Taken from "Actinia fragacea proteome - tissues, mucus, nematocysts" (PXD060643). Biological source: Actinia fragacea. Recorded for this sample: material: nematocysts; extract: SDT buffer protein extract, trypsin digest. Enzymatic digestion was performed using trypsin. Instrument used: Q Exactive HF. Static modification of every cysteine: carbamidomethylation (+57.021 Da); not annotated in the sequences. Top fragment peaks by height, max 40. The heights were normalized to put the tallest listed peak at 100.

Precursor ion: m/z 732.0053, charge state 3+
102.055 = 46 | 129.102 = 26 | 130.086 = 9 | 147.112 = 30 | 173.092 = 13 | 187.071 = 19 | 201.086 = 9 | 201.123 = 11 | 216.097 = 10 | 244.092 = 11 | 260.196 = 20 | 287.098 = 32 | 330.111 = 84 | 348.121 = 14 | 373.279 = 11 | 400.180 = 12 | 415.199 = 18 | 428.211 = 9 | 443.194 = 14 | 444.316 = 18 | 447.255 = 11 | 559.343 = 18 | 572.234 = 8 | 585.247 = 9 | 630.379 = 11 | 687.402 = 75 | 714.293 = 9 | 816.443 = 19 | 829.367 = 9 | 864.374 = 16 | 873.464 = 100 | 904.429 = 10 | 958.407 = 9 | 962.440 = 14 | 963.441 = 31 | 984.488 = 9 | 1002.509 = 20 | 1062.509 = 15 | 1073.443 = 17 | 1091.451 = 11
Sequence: EAM(ox)IEKEEDTEGEGADALIK, very high
Mods: oxidation on M3 | Calculated monoisotopic mass: 2192.9995 Da | Intensity explained: 75% | Bonds covered: 13 of 19 | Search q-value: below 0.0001 | Protein match: Spectrin alpha chain, non-erythrocytic 1-like (LOC116308157, A0A6P8J9G7) | Protein positions: 1412-1431 | Residues the ladder does not order: E1-A2, I4-D9
Peak identities: 873.464 [y9], 330.111 [b3-H2O], 687.402 [y7], 102.055 [a1], 147.112 [y1], 129.102 [y1-H2O], 1002.509 [y10], 260.196 [y2], 187.071 [internal EG], 816.443 [y8], 559.343 [y5], 444.316 [y4], 1073.443 [b9-H2O], 348.121 [b3], 443.194 [b4-H2O], 173.092 [a2], 373.279 [y3], 1091.451 [b9], 630.379 [y6], 244.092 [internal GEG], 958.407 [b8-H2O], 829.367 [b7-H2O], 984.488 [y10-H2O], 201.086 [b2], 130.086 [y1-NH3], 572.234 [b5-H2O]